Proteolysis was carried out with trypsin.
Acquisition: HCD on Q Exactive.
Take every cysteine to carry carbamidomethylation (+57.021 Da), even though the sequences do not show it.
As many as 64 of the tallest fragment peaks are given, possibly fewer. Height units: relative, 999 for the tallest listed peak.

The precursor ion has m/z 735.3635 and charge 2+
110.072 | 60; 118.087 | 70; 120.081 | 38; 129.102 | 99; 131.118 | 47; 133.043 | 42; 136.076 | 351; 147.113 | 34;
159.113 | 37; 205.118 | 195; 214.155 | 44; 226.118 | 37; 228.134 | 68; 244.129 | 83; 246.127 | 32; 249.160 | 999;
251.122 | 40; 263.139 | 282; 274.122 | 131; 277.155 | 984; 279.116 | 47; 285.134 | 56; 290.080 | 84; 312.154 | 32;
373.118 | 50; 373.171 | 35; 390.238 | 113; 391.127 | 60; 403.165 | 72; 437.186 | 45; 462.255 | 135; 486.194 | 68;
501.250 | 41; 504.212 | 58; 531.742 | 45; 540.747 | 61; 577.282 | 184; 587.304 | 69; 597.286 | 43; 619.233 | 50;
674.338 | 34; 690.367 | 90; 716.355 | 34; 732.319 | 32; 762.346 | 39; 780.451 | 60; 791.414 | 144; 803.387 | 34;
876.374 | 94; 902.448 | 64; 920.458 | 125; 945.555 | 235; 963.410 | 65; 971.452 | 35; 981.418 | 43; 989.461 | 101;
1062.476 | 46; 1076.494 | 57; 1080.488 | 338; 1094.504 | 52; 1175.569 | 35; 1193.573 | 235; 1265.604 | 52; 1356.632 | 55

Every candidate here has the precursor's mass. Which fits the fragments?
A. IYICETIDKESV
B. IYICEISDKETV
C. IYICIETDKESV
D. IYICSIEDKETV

Which one? A, IYICETIDKESV.

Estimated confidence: high, 99%
Peak identities:
118.087  y1
133.043  imm. C(cam)
136.076  imm. Y
205.118  y2
244.129  internal DK
246.127  internal IC-CO
249.160  a2
274.122  internal IC
277.155  b2
290.080  internal CE
373.118  internal CET-H2O
373.171  internal DKE
390.238  b3
391.127  internal CET
403.165  internal ICE
437.186  internal YIC
462.255  y4
504.212  internal ICET
531.742  y9-H2O++
540.747  y9++
577.282  y5
597.286  y10++
690.367  y6
762.346  b6-H2O
791.414  y7
902.448  y8-H2O
920.458  y8
1062.476  y9-H2O
1080.488  y9
1175.569  y10-H2O
1193.573  y10
1265.604  b10
1356.632  y11